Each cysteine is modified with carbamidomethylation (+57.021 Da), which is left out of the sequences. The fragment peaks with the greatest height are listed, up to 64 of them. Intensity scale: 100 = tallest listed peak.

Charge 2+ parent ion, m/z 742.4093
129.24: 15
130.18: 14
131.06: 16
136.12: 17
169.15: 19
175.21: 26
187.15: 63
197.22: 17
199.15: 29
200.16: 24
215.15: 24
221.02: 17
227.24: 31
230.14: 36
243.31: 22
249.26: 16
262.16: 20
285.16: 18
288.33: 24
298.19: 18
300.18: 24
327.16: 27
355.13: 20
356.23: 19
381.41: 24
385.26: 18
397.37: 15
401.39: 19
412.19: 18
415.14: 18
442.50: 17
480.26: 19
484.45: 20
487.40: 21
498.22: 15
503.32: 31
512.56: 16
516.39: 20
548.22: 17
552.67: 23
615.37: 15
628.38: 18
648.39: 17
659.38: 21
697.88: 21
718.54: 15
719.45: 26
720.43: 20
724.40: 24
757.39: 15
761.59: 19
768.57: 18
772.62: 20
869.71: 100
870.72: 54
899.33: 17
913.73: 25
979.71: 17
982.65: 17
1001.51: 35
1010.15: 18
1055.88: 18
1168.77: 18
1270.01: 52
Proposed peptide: TLTGELPLGDQALR [almost certain]
Modified residues: none
Chemical formula: C64H110N18O22
Calculated mass: 1482.8042 Da
Precursor error: -0.1 ppm
Explained intensity: 35%
Cleavages seen: 8 of 13
From protein: DUF4132 domain-containing protein (DR_A0166, Q9RYY7)
Protein positions: 1350-1363
Organism: Deinococcus radiodurans
Precursor neutral mass: 1482.804 Da
Residues whose order the peaks leave open: T1-L2, G4-E5, G9-D10, Q11-L13
Marked peaks: 175.21 y1 | 487.40 y4 | 659.38 y6 | 772.62 y7 | 869.71 y8 | 982.65 y9 | 1168.77 y11 | 1270.01 y12 | 215.15 b2 | 615.37 b6 | 197.22 b2-H2O | 298.19 b3-H2O | 484.45 b5-H2O | 979.71 b10-H2O | 187.15 a2 | 288.33 y2 or a3 | 870.72 y8 13C

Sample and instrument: Sample origin: Deinococcus radiodurans R1 = ATCC 13939 = DSM 20539. Sample conditions: strain: R1 (ATCC 13939); material: whole-cell lysate; genotype: wild type; treatment: 8-oxoG-modified RNA bait; medium: TGY; time: harvested at OD600 0.8; extract: RNA affinity pull-down eluate. Digestion enzyme: trypsin. Fragmentation method: HCD. Expect fragment mass errors of up to 0.5 m/z.